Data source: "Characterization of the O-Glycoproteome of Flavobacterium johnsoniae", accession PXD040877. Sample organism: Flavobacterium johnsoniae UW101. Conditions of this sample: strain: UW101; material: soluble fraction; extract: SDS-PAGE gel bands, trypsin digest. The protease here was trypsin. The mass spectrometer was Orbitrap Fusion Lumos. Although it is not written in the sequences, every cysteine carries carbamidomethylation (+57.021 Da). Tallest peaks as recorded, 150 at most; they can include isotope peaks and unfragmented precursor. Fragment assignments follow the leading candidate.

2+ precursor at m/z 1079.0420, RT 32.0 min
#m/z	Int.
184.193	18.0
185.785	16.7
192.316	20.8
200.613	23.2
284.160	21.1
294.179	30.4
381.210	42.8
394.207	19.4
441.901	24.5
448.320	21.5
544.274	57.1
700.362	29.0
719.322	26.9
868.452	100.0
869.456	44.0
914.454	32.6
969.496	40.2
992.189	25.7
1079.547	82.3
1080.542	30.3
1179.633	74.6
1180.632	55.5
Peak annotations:
294.179,y2
381.210,y3
544.274,y4
700.362,y6
868.452,y8
969.496,y9
1179.633,y11
914.454,b9-CH4SO
869.456,y8 M+1
1180.632,y11 M+1
Best match: KM[Oxidation]AQTTSDVPITPAGVYSFK
Assignment confidence: probable, 90%
Competing matches: none
Modifications: oxidation on M2 | Chemical formula: C96H153N23O31S | Theoretical neutral mass: 2156.0824 Da | Precursor error: -6.0 ppm | Explained intensity: 61% | Bond coverage: 7 of 19 | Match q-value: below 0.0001 | Organism: Flavobacterium johnsoniae | Measured neutral mass: 2156.069 Da | Stretches of unproven order: K1-V9, P10-I11, P13-A14, G15-V16, F19-K20